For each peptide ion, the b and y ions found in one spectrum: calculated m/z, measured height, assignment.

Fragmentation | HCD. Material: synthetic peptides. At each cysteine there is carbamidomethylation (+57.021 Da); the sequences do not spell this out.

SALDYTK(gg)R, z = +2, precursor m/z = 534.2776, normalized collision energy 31
159.076 (I=31) b2, 175.119 (I=8) y1, 272.160 (I=8) b3, 341.188 (I=5) y4 2+, 387.187 (I=7) b4, 398.701 (I=2) y5 2+, 417.257 (I=8) y2, 455.243 (I=12) y6 2+
490.762 (I=1) y7 2+, 518.305 (I=29) y3, 681.368 (I=58) y4, 796.395 (I=100) y5, 909.479 (I=36) y6, 980.516 (I=1) y7

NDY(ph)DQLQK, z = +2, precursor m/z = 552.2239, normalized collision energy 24
147.113 (I=86) y1, 230.077 (I=52) b2, 275.171 (I=47) y2, 388.255 (I=30) y3, 437.689 (I=2) y6 2+, 473.107 (I=18) b3, 495.202 (I=58) y7 2+, 516.314 (I=19) y4
588.134 (I=14) b4, 631.341 (I=57) y5, 716.192 (I=15) b5, 829.276 (I=13) b6, 874.371 (I=100) y6, 989.398 (I=33) y7

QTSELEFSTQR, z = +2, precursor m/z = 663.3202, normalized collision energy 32
175.119 (I=20) y1, 230.114 (I=23) b2, 303.178 (I=8) y2, 317.146 (I=3) b3, 404.225 (I=13) y3, 446.188 (I=6) b4, 491.257 (I=50) y4, 638.326 (I=98) y5
688.315 (I=2) b6, 767.368 (I=100) y6, 880.452 (I=68) y7, 1009.495 (I=22) y8, 1096.527 (I=84) y9, 1197.575 (I=14) y10

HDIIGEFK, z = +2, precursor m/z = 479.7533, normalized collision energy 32
147.113 (I=87) y1, 253.093 (I=100) b2, 294.181 (I=89) y2, 366.177 (I=42) b3, 423.224 (I=5) y3, 479.261 (I=24) b4, 480.245 (I=77) y4, 536.283 (I=17) b5
593.329 (I=22) y5, 665.325 (I=49) b6, 706.413 (I=29) y6, 812.394 (I=7) b7, 821.440 (I=46) y7

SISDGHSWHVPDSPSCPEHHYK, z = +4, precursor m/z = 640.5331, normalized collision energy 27
147.113 (I=3) y1, 201.123 (I=26) b2, 310.176 (I=7) y2, 405.698 (I=9) y6 2+, 447.235 (I=6) y3, 485.210 (I=18) y12 3+, 485.714 (I=1) y7 2+, 504.220 (I=46) b9 2+
518.233 (I=3) y13 3+, 553.754 (I=34) b10 2+, 577.756 (I=9) y9 2+, 584.294 (I=6) y4, 621.272 (I=25) y10 2+, 659.794 (I=1) b12 2+, 678.786 (I=4) y11 2+, 684.295 (I=4) b7
703.310 (I=4) b13 2+, 719.650 (I=9) y18 3+, 727.312 (I=99) y12 2+, 757.992 (I=3) y19 3+, 776.846 (I=6) y13 2+, 787.003 (I=100) y20 3+, 795.353 (I=3) b15 2+, 810.389 (I=26) y6
845.376 (I=3) y14 2+, 875.368 (I=3) b16 2+, 1007.433 (I=10) b9, 1106.501 (I=9) b10, 1154.505 (I=4) y9, 1453.616 (I=3) y12

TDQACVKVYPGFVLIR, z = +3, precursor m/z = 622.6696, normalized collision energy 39
175.119 (I=44) y1, 217.082 (I=23) b2, 288.203 (I=10) y2, 345.140 (I=10) b3, 401.287 (I=14) y3, 416.178 (I=9) b4, 500.355 (I=18) y4, 576.208 (I=6) b5
647.424 (I=16) y5, 675.277 (I=5) b6, 704.445 (I=48) y6, 761.434 (I=2) y13 2+, 801.498 (I=100) y7, 902.440 (I=10) b8, 964.561 (I=37) y8, 1063.630 (I=24) y9
1191.725 (I=14) y10, 1290.793 (I=4) y11

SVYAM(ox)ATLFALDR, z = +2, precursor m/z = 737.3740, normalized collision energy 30
175.119 (I=35) y1, 187.108 (I=31) b2, 290.146 (I=14) y2, 350.171 (I=43) b3, 403.230 (I=12) y3, 421.208 (I=17) b4, 474.267 (I=30) y4, 527.273 (I=8) y9 2+
562.792 (I=5) y10 2+, 568.244 (I=6) b5, 621.336 (I=62) y5, 639.281 (I=6) b6, 644.324 (I=9) y11 2+, 734.420 (I=44) y6, 835.467 (I=79) y7, 906.504 (I=100) y8
1053.540 (I=49) y9, 1124.577 (I=48) y10, 1287.640 (I=21) y11

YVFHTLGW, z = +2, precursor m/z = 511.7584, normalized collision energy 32
205.097 (I=93) y1, 262.119 (I=100) y2, 263.139 (I=21) b2, 476.250 (I=7) y4, 547.266 (I=17) b4, 613.309 (I=26) y5, 648.314 (I=36) b5, 760.378 (I=69) y6
761.398 (I=36) b6, 818.420 (I=30) b7, 859.446 (I=21) y7

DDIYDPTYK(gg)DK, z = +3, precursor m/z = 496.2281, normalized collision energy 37
147.113 (I=20) y1, 231.061 (I=52) b2, 262.140 (I=30) y2, 344.145 (I=24) b3, 433.224 (I=35) y6 2+, 504.278 (I=93) y3, 667.341 (I=100) y4, 768.389 (I=58) y5
865.441 (I=61) y6, 980.468 (I=10) y7, 1143.532 (I=3) y8

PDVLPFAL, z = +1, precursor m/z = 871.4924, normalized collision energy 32
203.139 (I=2) y2, 213.087 (I=38) b2, 312.155 (I=100) b3, 350.207 (I=8) y3, 425.239 (I=16) b4, 447.260 (I=72) y4, 522.292 (I=5) b5, 560.344 (I=5) y5
740.398 (I=6) b7

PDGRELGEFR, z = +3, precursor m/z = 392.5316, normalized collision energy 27
175.119 (I=3) y1, 213.087 (I=2) b2, 278.130 (I=2) b5 2+, 322.187 (I=13) y2, 427.704 (I=1) b8 2+, 451.230 (I=1) y3, 482.254 (I=32) y8 2+, 508.251 (I=7) y4
539.767 (I=100) y9 2+, 621.336 (I=3) y5, 750.378 (I=3) y6

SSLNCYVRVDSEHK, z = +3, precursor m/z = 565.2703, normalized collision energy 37
147.113 (I=49) y1, 175.071 (I=69) b2, 207.111 (I=1) y3 2+, 284.172 (I=86) y2, 288.155 (I=4) b3, 402.198 (I=5) b4, 413.214 (I=4) y3, 435.725 (I=10) y7 2+
485.259 (I=13) y8 2+, 500.246 (I=36) y4, 566.791 (I=23) y9 2+, 615.273 (I=10) y5, 641.298 (I=2) b11 2+, 646.806 (I=45) y10 2+, 703.828 (I=100) y11 2+, 714.342 (I=8) y6
760.370 (I=36) y12 2+, 803.886 (I=9) y13 2+, 870.443 (I=8) y7, 969.511 (I=6) y8, 1132.575 (I=9) y9, 1194.557 (I=1) b10, 1292.605 (I=2) y10, 1406.648 (I=2) y11
1410.632 (I=1) b12

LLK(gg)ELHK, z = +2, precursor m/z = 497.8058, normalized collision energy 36
147.113 (I=29) y1, 227.175 (I=15) b2, 284.172 (I=56) y2, 384.722 (I=10) y5 2+, 397.256 (I=28) y3, 441.264 (I=28) y6 2+, 469.313 (I=19) b3, 526.298 (I=33) y4
598.356 (I=10) b4, 768.436 (I=100) y5, 848.499 (I=3) b6, 881.520 (I=37) y6

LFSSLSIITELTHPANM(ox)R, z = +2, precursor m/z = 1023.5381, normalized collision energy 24
435.224 (I=7) b4, 604.287 (I=100) y5, 741.346 (I=31) y6, 748.424 (I=12) b7, 842.394 (I=36) y7, 849.946 (I=11) y15 2+, 893.462 (I=17) y16 2+, 955.478 (I=16) y8
1084.520 (I=21) y9, 1185.568 (I=39) y10, 1298.652 (I=27) y11, 1305.730 (I=5) b12, 1411.736 (I=8) y12, 1442.789 (I=27) b13, 1498.768 (I=10) y13, 1611.852 (I=6) y14